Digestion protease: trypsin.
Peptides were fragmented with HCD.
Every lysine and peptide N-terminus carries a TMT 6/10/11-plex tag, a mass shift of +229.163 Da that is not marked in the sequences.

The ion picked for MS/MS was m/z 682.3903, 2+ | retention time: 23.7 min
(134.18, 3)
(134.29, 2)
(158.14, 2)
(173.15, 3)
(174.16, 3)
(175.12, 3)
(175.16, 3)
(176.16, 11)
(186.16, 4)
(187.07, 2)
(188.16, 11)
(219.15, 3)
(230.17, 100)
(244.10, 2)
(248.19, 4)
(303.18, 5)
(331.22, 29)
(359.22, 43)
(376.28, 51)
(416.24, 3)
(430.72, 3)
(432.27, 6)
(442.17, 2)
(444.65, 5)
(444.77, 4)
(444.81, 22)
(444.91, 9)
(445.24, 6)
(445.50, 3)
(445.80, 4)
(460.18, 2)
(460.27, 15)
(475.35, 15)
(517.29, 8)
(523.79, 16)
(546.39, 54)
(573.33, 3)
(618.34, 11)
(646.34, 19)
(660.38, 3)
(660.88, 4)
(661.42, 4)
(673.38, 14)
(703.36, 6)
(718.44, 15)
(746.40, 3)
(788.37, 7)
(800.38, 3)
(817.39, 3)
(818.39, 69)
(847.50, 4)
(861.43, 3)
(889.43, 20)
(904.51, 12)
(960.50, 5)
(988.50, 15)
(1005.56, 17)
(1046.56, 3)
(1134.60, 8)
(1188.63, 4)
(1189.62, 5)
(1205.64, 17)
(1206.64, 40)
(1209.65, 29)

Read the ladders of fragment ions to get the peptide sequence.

Precursor: m/z 682.3903; charge: 2+; neutral mass: 1362.766 Da.

y ions read from the C-terminal end; the starting point is water plus a proton (19.018):
y1 376.28: +357.26 = K(+229.16)
y2 475.35: +99.07 = V
y3 546.39: +71.04 = A
y4 661.42: +115.03 = D
y5 718.44: +57.02 = G
y(n) 904.51: +186.07 = possibly W, or A + D, or E + G (order not shown)
y(n) 1005.56: +101.05 = T
From the last y ion to the intact peptide (MH+): 358.21 = E with the terminal +229.16

Reading the b ions from the N-terminus, with a proton (1.007) as the start:
b1 359.22: +358.21 = E with the terminal +229.16
b2 460.27: +101.05 = T
b3 517.29: +57.02 = G
b4 646.34: +129.05 = E
b5 703.36: +57.02 = G
b6 818.39: +115.03 = D
b7 889.43: +71.04 = A
b8 988.50: +99.07 = V
Whole peptide (MH+, less water) minus the last b ion: 357.26 = K(+229.16)

The matching sequence is ETGEGDAVK, which has a calculated mass of 1362.740 Da.

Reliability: highly likely, 90%
Marked peaks: 230.17 intact tag, 818.39 b6, 546.39 y3, 376.28 y1, 359.22 b1, 331.22 a1, 889.43 b7, 646.34 b4, 1005.56 y8, 460.27 b2, 475.35 y2, 988.50 b8, 718.44 y5, 673.38 precursor-H2O++, 904.51 y7, 618.34 a4, 517.29 b3, 432.27 a2, 703.36 b5, 960.50 a8, 661.42 y4, 800.38 b6-H2O, 861.43 a7, 187.07 int. GE, 244.10 int. GEG